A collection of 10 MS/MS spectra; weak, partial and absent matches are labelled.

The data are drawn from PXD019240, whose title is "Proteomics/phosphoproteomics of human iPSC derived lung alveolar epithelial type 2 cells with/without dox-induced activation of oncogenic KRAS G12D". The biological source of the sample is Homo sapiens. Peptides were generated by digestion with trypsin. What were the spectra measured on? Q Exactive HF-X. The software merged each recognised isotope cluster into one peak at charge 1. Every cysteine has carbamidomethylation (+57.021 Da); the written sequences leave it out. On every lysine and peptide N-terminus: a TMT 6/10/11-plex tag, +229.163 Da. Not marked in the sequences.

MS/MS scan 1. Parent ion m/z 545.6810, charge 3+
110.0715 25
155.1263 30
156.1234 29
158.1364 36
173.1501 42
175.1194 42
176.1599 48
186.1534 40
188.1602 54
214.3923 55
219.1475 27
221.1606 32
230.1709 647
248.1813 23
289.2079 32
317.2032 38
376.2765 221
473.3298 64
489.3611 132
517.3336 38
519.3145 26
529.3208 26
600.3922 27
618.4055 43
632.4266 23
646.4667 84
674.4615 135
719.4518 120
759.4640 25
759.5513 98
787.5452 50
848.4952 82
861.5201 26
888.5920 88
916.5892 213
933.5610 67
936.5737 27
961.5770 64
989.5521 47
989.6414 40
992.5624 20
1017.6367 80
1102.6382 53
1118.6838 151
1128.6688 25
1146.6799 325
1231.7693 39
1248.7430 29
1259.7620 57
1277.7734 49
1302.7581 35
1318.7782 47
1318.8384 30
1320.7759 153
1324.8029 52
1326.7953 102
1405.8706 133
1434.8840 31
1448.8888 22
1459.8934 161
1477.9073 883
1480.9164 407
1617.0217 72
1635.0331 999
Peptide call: SKIETEIK
Confidence in the match: high, 99%
Mods: only the fixed ones | Calculated mass: 1634.0223 Da | Intensity explained: 55% | Backbone bonds with an ion: 7 of 7 | Protein: Calcyclin-binding protein (CACYBP, Q9HB71) | Residues: 34-41
Identified fragments: 1635.0331 prec; 230.1709 cleaved tag; 1146.6799 b6; 376.2765 y1; 916.5892 b4; 1118.6838 a6; 674.4615 b2; 489.3611 y2; 719.4518 y4; 759.5513 a3; 888.5920 a4; 646.4667 a2; 848.4952 y5; 1017.6367 b5; 961.5770 y6; 1259.7620 b7; 787.5452 b3; 618.4055 y3; 989.6414 a5; 1231.7693 a7; 317.2032 b1; 289.2079 a1; 1318.8384 y7; 600.3922 y3-H2O; 1128.6688 b6-H2O

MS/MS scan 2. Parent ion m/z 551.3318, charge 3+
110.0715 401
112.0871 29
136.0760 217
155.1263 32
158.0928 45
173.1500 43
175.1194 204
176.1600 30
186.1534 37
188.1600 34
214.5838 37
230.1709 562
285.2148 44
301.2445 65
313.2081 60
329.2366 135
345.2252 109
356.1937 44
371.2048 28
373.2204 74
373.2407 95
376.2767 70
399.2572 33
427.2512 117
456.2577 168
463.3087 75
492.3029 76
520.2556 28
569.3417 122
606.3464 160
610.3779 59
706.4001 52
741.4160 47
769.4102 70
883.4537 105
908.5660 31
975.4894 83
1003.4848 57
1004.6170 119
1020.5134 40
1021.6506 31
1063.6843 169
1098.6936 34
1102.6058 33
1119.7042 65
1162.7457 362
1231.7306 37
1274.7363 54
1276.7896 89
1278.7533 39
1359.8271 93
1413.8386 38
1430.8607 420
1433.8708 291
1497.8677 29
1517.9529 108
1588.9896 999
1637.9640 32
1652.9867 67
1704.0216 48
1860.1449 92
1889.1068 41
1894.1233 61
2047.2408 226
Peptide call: M[Oxidation]NPPKFSK
Confidence in the match: fairly high, 90%
Mods: oxidation on M1 | Calculated mass: 1650.9736 Da | Intensity explained: 12% | Backbone bonds with an ion: 3 of 7
Identified fragments: 230.1709 cleaved tag; 427.2512 b2-CH4SO; 463.3087 y2; 376.2767 y1; 610.3779 y3

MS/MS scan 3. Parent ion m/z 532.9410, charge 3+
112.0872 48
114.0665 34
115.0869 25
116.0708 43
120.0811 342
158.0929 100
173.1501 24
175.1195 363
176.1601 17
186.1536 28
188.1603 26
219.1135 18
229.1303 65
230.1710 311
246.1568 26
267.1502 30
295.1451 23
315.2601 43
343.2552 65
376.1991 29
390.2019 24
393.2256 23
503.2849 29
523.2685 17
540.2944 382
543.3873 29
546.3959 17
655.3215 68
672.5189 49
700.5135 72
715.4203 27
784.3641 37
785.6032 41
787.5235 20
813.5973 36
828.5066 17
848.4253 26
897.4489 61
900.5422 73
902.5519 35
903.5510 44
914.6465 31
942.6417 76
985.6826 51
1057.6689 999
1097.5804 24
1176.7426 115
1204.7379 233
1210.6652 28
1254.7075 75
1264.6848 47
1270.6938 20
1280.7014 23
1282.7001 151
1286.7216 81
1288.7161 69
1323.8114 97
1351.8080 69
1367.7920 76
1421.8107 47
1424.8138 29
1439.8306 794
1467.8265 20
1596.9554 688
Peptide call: CLVMDVQAFER
Confidence in the match: low, 50%
Identified fragments: 175.1195 y1; 120.0811 imm(F); 230.1710 cleaved tag; 158.0929 y1-NH3; 112.0872 imm(R-NH3); 503.2849 b2; 848.4253 b5; 390.2019 b1

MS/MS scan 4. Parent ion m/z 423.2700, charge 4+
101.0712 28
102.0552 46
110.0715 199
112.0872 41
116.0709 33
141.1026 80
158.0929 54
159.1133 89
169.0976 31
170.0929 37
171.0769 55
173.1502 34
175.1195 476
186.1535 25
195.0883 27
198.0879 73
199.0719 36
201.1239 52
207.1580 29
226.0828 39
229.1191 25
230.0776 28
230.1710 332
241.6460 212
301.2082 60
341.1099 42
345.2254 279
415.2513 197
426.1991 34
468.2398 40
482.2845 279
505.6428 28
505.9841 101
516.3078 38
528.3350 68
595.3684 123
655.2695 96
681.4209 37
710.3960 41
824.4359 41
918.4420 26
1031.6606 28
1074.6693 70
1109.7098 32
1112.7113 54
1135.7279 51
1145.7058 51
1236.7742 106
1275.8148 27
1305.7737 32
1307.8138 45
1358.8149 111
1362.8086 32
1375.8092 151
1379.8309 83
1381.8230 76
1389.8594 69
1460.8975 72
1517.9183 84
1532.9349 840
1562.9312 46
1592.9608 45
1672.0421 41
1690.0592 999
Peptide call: ANLASKKDR
Confidence in the match: high, 98%
Mods: only the fixed ones | Calculated mass: 1689.0506 Da | Intensity explained: 38% | Backbone bonds with an ion: 4 of 8 | Protein: Cell division cycle 5-like protein (CDC5L, Q99459) | Residues: 680-688
Identified fragments: 1690.0592 prec; 175.1195 y1; 230.1710 cleaved tag; 415.2513 b2; 505.9841 b8(3+); 1074.6693 y5-NH3; 1389.8594 y8; 528.3350 b3; 301.2082 b1; 158.0929 y1-NH3; 1145.7058 y6-NH3; 112.0872 imm(R-NH3); 1275.8148 y7

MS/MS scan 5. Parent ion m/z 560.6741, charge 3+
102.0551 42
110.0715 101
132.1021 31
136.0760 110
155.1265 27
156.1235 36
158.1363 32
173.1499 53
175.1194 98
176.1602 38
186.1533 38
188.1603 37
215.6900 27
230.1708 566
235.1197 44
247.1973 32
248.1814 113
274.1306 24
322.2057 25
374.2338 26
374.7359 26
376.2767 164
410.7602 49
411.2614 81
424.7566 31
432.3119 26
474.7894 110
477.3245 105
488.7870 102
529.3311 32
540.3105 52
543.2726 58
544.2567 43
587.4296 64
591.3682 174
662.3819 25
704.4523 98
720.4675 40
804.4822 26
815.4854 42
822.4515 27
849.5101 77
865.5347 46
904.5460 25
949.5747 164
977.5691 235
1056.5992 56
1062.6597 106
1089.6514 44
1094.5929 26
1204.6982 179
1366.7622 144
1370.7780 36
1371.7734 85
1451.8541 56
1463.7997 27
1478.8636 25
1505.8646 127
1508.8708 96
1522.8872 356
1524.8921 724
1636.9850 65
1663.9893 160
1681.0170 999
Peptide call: KCTQLNTK
Confidence in the match: fairly high, 90%
Mods: only the fixed ones | Calculated mass: 1679.0009 Da | Intensity explained: 21% | Backbone bonds with an ion: 7 of 7 | Protein: BRCA1-associated protein (BRAP, Q7Z569) | Residues: 472-479
Identified fragments: 230.1708 cleaved tag; 591.3682 y3; 376.2767 y1; 477.3245 y2; 488.7870 b4(2+); 704.4523 y4; 587.4296 b1; 1089.6514 b5; 815.4854 y5-NH3; 424.7566 b3(2+); 374.2338 b2(2+)

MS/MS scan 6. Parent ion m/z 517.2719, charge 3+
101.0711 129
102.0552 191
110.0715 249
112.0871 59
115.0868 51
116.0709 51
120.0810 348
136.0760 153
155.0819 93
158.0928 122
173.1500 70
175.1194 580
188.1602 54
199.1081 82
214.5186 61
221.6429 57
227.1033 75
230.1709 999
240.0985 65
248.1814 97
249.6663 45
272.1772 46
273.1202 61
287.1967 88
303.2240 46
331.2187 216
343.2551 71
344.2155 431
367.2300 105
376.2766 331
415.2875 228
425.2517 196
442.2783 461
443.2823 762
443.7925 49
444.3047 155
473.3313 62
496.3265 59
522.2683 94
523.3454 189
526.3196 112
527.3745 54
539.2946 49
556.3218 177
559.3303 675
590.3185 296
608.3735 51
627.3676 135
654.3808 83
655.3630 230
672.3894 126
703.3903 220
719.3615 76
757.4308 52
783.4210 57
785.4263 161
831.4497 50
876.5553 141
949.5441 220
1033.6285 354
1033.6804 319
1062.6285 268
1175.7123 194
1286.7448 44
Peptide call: NVM[Oxidation]EQFNPGLR
Confidence in the match: high, 99%
Mods: oxidation on M3 | Calculated mass: 1548.7922 Da | Intensity explained: 51% | Backbone bonds with an ion: 8 of 10 | Protein: BAR/IMD domain-containing adapter protein 2-like 1 (BAIAP2L1, Q9UHR4) | Residues: 18-28
Identified fragments: 230.1709 cleaved tag; 443.2823 b2; 175.1194 y1; 442.2783 y4; 344.2155 b1; 120.0810 imm(F); 590.3185 b3; 655.3630 b4-CH4SO; 415.2875 a2; 703.3903 y6; 425.2517 y4-NH3; 102.0552 imm(E); 556.3218 y5; 101.0711 imm(Q); 158.0928 y1-NH3; 526.3196 b3-CH4SO; 719.3615 b4; 112.0871 imm(R-NH3); 221.6429 y4(2+); 783.4210 b5-CH4SO; 831.4497 y7; 539.2946 y5-NH3

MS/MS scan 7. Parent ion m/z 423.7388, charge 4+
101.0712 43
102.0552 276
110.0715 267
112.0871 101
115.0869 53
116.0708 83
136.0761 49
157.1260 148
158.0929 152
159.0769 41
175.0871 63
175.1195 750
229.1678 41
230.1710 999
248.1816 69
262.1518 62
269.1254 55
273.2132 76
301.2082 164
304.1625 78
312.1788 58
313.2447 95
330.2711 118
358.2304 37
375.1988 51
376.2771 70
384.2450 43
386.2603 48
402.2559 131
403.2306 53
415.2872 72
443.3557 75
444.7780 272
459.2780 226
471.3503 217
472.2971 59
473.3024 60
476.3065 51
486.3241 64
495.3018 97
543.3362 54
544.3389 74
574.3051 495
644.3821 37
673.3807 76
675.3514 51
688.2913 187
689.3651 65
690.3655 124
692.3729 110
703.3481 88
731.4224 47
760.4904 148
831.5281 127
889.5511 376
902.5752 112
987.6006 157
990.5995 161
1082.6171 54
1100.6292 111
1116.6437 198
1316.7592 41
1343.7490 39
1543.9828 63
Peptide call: ATGDETGAKVER
Confidence in the match: high, 99%
Mods: only the fixed ones | Calculated mass: 1690.9256 Da | Intensity explained: 53% | Backbone bonds with an ion: 11 of 11 | Protein: Small ribosomal subunit protein eS1 (RPS3A, P61247) | Residues: 241-252
Identified fragments: 230.1710 cleaved tag; 175.1195 y1; 574.3051 b4; 102.0552 imm(E); 444.7780 y6(2+); 459.2780 b3; 301.2082 b1; 158.0929 y1-NH3; 760.4904 y4; 402.2559 b2; 831.5281 y5; 1100.6292 y8-H2O; 112.0871 imm(R-NH3); 495.3018 y7(2+); 703.3481 b5; 304.1625 y2; 273.2132 a1; 486.3241 internal-GAK; 403.2306 y3; 675.3514 a5; 384.2450 b2-H2O

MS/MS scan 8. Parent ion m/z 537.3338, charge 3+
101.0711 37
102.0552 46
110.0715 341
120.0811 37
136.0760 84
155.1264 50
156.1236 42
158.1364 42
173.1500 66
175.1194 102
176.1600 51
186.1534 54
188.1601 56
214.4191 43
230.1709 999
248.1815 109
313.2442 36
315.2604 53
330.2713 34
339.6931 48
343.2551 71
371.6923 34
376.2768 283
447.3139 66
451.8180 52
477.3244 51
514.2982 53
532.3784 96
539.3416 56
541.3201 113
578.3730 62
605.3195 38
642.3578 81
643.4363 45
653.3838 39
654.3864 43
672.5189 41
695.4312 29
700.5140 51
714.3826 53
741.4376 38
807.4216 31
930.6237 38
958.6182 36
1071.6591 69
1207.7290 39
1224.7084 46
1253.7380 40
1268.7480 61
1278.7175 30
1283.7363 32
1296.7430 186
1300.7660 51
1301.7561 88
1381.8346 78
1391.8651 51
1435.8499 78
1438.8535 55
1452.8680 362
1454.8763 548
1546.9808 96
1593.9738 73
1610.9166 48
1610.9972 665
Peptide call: LKQENYK
Confidence in the match: fairly high, 90%
Mods: only the fixed ones | Calculated mass: 1608.9808 Da | Intensity explained: 28% | Backbone bonds with an ion: 5 of 6 | Protein: Rab11 family-interacting protein 4 (RAB11FIP4, Q86YS3) | Residues: 549-555
Identified fragments: 230.1709 cleaved tag; 376.2768 y1; 136.0760 imm(Y); 343.2551 b1; 1071.6591 b5; 539.3416 y2; 315.2604 a1; 700.5140 b2; 102.0552 imm(E); 672.5189 a2; 653.3838 y3; 101.0711 imm(Q)

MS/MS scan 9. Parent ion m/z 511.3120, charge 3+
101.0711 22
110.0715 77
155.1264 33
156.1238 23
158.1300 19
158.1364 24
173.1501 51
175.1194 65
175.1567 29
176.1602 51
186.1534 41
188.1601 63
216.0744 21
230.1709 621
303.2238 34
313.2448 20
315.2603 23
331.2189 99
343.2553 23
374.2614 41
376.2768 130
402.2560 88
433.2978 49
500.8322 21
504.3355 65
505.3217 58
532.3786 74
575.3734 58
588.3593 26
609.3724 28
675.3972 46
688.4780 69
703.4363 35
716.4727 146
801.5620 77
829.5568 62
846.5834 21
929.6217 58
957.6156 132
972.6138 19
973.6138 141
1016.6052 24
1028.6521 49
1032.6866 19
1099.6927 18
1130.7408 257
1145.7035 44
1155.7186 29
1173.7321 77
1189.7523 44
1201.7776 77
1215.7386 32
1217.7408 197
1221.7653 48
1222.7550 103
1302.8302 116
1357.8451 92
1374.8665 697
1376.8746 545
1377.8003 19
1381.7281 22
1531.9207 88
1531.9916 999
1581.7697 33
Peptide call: SGITSPVEKR
Confidence in the match: fairly high, 90%
Mods: only the fixed ones | Calculated mass: 1530.9135 Da | Intensity explained: 17% | Backbone bonds with an ion: 6 of 9 | Protein: Histone-lysine N-methyltransferase 2D (KMT2D, O14686) | Residues: 2636-2645
Identified fragments: 230.1709 cleaved tag; 331.2189 y3(2+); 1357.8451 b9; 532.3786 y2; 175.1194 y1; 505.3217 prec-H2O(3+); 675.3972 b5; 1215.7386 y9; 588.3593 b4

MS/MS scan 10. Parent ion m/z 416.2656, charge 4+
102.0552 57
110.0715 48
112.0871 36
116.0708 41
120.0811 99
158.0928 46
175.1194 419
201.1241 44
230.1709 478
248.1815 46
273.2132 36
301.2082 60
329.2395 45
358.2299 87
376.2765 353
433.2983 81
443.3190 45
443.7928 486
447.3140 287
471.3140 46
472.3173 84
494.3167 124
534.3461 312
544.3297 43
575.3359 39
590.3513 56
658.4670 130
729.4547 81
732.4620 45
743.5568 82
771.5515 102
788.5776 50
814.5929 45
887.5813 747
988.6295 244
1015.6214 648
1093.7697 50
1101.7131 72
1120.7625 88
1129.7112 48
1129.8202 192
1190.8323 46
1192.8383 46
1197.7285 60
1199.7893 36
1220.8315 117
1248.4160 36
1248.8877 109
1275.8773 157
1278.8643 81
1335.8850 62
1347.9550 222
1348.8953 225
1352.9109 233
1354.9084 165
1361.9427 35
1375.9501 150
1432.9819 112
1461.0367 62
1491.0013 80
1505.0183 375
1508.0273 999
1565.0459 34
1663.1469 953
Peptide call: AKLDELSAK
Confidence in the match: high, 99%
Mods: only the fixed ones | Calculated mass: 1661.0332 Da | Intensity explained: 29% | Backbone bonds with an ion: 8 of 8 | Protein: Structural maintenance of chromosomes protein 3 (SMC3, Q9UQE7) | Residues: 237-245
Identified fragments: 1015.6214 b5; 443.7928 b4(2+); 230.1709 cleaved tag; 376.2765 y1; 534.3461 y3; 447.3140 y2; 658.4670 b2; 771.5515 b3; 743.5568 a3; 1197.7285 b7-H2O; 301.2082 b1; 102.0552 imm(E); 273.2132 a1